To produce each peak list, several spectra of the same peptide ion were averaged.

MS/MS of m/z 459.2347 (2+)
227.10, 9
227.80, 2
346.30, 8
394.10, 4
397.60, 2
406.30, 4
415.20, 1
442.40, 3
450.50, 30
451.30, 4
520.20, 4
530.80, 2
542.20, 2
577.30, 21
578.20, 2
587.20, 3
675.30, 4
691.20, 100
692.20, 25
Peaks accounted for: {"y4": 520.20, "y5": 577.30, "y6": 691.20, "y6^2": 346.30, "b2": 227.10, "parent-H2O^2": 450.50, "y5 iso1": 578.20, "y6 iso1": 692.20}
Proposed peptides:
- LLNGC[Carbamidomethyl]NAR, 0.90
Mods: carbamidomethylation on C5
Molecular formula: C36H64N14O12S
Backbone bonds with an ion: 3 of 7
Protein match: Multicopper oxidase CueO (cueO, P36649)
Protein positions: 235-242
Organism: Escherichia coli

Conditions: The sample was obtained from Escherichia coli. Peptides were fragmented with CID. Fragment tolerance: 0.5 m/z.